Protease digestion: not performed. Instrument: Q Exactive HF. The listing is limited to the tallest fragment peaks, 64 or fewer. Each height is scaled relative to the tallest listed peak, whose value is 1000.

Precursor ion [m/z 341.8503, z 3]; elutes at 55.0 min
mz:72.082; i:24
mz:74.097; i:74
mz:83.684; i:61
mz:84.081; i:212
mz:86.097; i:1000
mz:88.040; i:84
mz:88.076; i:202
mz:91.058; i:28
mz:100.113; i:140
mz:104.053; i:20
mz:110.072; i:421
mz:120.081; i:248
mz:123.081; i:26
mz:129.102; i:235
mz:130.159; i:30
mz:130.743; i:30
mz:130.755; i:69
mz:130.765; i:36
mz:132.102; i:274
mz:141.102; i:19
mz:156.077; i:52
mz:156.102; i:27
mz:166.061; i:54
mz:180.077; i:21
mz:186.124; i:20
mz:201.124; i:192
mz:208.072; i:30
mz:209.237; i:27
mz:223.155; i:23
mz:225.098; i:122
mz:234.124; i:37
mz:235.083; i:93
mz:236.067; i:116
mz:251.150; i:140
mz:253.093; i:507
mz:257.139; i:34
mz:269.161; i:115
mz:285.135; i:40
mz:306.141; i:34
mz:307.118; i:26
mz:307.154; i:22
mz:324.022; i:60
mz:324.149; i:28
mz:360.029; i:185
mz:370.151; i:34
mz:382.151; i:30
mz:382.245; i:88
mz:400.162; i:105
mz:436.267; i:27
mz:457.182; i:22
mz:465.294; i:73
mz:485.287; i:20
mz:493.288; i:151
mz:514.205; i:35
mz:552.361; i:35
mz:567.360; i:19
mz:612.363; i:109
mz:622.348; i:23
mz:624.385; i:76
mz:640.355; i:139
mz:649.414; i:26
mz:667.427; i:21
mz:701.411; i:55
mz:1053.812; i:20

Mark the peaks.
132.102	y1
269.161	y2
382.245	y3
567.360	y5
624.385	y6
253.093	b2
400.162	b3
457.182	b4
514.205	b5
251.150	y2-H2O
235.083	b2-H2O
382.151	b3-H2O
88.040	a1
225.098	a2
186.124	GK internal
257.139	HF-CO internal
285.135	HF internal
436.267	GKLH internal
84.081	Imm-K-NH3
86.097	Imm-L/I
110.072	Imm-H
120.081	Imm-F

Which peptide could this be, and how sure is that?
DHFGGKLHL
Match probability: 99%

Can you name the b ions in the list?
b2, b3, b4 and b5.

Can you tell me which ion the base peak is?
The peak at m/z 86.097 belongs to Imm-L/I, i.e. the immonium ion of leucine or isoleucine.

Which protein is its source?
Putative RNA-binding protein Luc7-like 1 (LUC7L, Q9NQ29), residues 208 to 216; number of other genes with the same peptide: 1.